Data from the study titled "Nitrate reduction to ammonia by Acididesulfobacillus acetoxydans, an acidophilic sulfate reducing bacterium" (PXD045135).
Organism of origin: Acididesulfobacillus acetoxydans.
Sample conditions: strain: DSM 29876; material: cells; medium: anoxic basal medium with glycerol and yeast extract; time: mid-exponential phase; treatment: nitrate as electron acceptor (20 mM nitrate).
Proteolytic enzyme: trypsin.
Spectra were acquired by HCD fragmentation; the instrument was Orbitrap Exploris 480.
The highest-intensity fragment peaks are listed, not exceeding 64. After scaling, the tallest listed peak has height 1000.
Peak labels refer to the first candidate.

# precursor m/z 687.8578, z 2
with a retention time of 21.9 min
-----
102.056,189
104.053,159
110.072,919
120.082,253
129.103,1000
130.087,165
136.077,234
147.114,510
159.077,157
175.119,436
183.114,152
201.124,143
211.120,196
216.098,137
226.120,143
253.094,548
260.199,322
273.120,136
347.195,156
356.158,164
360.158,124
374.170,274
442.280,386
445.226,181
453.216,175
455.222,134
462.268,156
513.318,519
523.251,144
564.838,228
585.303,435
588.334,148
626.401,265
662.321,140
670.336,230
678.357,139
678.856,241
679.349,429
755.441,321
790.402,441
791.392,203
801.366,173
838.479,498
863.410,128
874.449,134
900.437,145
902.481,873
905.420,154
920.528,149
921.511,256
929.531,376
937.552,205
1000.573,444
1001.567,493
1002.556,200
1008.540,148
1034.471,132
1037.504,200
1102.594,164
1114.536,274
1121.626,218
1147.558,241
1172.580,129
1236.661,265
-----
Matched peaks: 102.056 (imm E); 104.053 (imm M); 159.077 (b2); 175.119 (y1); 226.120 (int AGP); 273.120 (b3); 356.158 (b4-H2O); 374.170 (b4); 442.280 (y4); 455.222 (b5-H2O); 513.318 (y5); 626.401 (y6); 678.856 (parent-H2O^2+); 679.349 (parent-NH3^2+); 755.441 (y7); 838.479 (y8-CH4SO); 902.481 (y8); 937.552 (y9-CH4SO); 1102.594 (y10)
Likeliest peptide: TGNTVM[Oxidation]ELAGPLR (99%)
Modifications: oxidation on M6 | Chemical formula: C57H99N17O20S | Calculated mass: 1373.6973 Da | Error: +2.7 ppm | Share of listed intensity explained: 33% | Backbone bonds with an ion: 9 of 12 | Species: Acididesulfobacillus acetoxydans | Stretches of unproven order: T1-G2, G10-L12
Further peaks fit a co-eluting peptide: MNKAELVAAVAEK, charge 2, m/z 687.38; its peaks: 147.114 (y1); 347.195 (y3); 445.226 (b4); 588.334 (y6); 929.531 (y9); 1000.573 (y10)